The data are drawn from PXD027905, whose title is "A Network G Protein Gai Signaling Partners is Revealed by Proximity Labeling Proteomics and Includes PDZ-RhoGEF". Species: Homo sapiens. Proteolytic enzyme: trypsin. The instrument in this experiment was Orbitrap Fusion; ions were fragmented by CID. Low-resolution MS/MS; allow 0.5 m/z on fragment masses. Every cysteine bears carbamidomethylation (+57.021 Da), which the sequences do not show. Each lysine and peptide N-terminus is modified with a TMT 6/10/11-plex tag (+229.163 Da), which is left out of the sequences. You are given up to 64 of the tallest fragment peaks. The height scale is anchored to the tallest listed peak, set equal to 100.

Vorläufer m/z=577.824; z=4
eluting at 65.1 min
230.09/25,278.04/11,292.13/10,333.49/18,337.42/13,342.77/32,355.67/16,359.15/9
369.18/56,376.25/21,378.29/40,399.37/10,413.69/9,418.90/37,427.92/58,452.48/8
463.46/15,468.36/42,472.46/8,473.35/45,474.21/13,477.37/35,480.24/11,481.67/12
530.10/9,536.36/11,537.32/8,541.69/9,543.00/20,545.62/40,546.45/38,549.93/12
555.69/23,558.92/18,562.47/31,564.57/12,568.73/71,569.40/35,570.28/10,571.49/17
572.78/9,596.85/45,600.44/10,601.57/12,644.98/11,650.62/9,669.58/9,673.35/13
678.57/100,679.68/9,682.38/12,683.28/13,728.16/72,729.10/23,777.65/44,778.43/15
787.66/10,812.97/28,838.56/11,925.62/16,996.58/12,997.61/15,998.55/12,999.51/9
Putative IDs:
1) ESHTAVVYTEKDNK | 99%
Modifications: only the fixed ones; Molecular formula: C93[13C]12H169N22[15N]3O32; Calculated monoisotopic mass: 2307.2679 Da; Intensity explained: 45%; Cleavages seen: 9 of 13; Species: Homo sapiens; Measured neutral mass: 2307.267 Da; Residues whose order the peaks leave open: S2-H3, T9-K11, D12-N13
Fragment annotation: 292.13 (b3²⁺) | 342.77 (b4²⁺) | 359.15 (b1) | 376.25 (y1) | 378.29 (b5²⁺) | 427.92 (b6²⁺) | 468.36 (b7-H2O²⁺) | 477.37 (b7²⁺) | 549.93 (b8-H2O²⁺) | 558.92 (b8²⁺) | 568.73 (b11³⁺) | 596.85 (y6²⁺) | 600.44 (b9-H2O²⁺) | 678.57 (y7²⁺) | 728.16 (y8²⁺) | 777.65 (y9²⁺) | 812.97 (y10²⁺)